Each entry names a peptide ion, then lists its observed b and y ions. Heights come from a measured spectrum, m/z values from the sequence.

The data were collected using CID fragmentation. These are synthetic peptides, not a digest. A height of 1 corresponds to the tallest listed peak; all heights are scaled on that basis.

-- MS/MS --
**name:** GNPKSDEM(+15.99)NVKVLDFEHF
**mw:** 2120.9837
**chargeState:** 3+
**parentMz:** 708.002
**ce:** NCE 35
ProductMz | rel_int | label
:--- | :--- | :---
199.11 | 0.01 | b4 2+
269.12 | 0.02 | b3
290.13 | 0.01 | y4 2+
300.14 | 0.01 | b6 2+
303.15 | 0.19 | y2
364.66 | 0.01 | b7 2+
397.22 | 0.03 | b4
404.19 | 0.01 | y6 2+
432.19 | 0.04 | y3
438.18 | 0.03 | b8 2+
484.25 | 0.02 | b5
495.20 | 0.06 | b9 2+
517.77 | 0.06 | y8 2+
544.74 | 0.08 | b10 2+
567.30 | 0.06 | y9 2+
579.26 | 0.36 | y4
599.28 | 0.12 | b6
608.78 | 0.09 | b11 2+
624.32 | 0.19 | y10 2+
658.32 | 0.37 | b12 2+
694.28 | 0.37 | y5
697.84 | 0.11 | y11 2+
714.86 | 0.03 | b13 2+
728.32 | 0.08 | b7
762.36 | 0.23 | y12 2+
772.37 | 0.68 | b14 2+
807.37 | 0.24 | y6
819.88 | 0.13 | y13 2+
845.91 | 0.08 | b15 2+
863.39 | 1.00 | y14 2+
875.36 | 0.05 | b8
906.44 | 0.33 | y7
910.43 | 0.66 | b16 2+
927.44 | 0.17 | y15 2+
975.97 | 0.49 | y16 2+
978.96 | 0.13 | b17 2+
989.40 | 0.06 | b9
1032.99 | 0.02 | y17 2+
1034.53 | 0.23 | y8
1088.47 | 0.18 | b10
1133.60 | 0.02 | y9
1216.56 | 0.02 | b11
1247.64 | 0.01 | y10
1315.63 | 0.01 | b12
1394.68 | 0.01 | y11
1428.72 | 0.01 | b13
1523.72 | 0.01 | y12
1543.74 | 0.01 | b14

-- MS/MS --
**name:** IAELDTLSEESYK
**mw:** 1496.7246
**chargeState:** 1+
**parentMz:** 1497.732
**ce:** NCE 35
ProductMz | rel_int | label
:--- | :--- | :---
427.26 | 0.01 | b4
526.25 | 0.11 | y4
542.28 | 0.06 | b5
643.33 | 0.14 | b6
655.29 | 0.16 | y5
742.33 | 0.57 | y6
756.41 | 0.12 | b7
843.45 | 0.04 | b8
855.41 | 0.19 | y7
956.46 | 1.00 | y8
972.49 | 0.06 | b9
1071.48 | 0.26 | y9
1101.53 | 0.12 | b10
1184.57 | 0.41 | y10
1188.56 | 0.06 | b11
1313.61 | 0.26 | y11
1351.63 | 0.05 | b12
1384.65 | 0.11 | y12

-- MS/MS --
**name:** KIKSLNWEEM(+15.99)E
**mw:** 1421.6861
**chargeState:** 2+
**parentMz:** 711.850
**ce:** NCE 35
ProductMz | rel_int | label
:--- | :--- | :---
242.19 | 0.13 | b2
295.10 | 0.36 | y2
370.28 | 0.25 | b3
424.14 | 0.18 | y3
457.31 | 0.04 | b4
500.28 | 0.05 | b8 2+
553.18 | 0.14 | y4
564.81 | 0.21 | b9 2+
570.40 | 0.35 | b5
591.26 | 0.02 | y9 2+
638.32 | 0.61 | b10 2+
647.80 | 0.44 | y10 2+
684.44 | 0.54 | b6
739.26 | 0.33 | y5
853.30 | 0.49 | y6
870.52 | 0.80 | b7
966.39 | 0.10 | y7
999.56 | 1.00 | b8
1053.42 | 0.34 | y8
1128.60 | 0.84 | b9
1181.51 | 0.40 | y9
1275.64 | 0.03 | b10
1294.60 | 0.26 | y10

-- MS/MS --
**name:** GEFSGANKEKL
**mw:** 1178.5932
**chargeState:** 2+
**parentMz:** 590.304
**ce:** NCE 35
ProductMz | rel_int | label
:--- | :--- | :---
187.07 | 0.07 | b2
260.20 | 0.11 | y2
316.19 | 0.02 | y5 2+
334.14 | 0.10 | b3
351.71 | 0.01 | y6 2+
380.22 | 0.04 | y7 2+
389.24 | 0.05 | y3
396.19 | 0.01 | b8 2+
421.17 | 0.08 | b4
423.74 | 0.14 | y8 2+
478.19 | 0.02 | b5
497.27 | 1.00 | y9 2+
517.33 | 0.07 | y4
524.76 | 0.21 | b10 2+
549.23 | 0.05 | b6
561.79 | 0.03 | y10 2+
631.38 | 0.13 | y5
663.27 | 0.02 | b7
702.41 | 0.10 | y6
759.44 | 0.38 | y7
791.37 | 0.05 | b8
846.47 | 0.35 | y8
920.41 | 0.50 | b9
993.54 | 0.12 | y9
1048.51 | 0.04 | b10
1122.58 | 0.01 | y10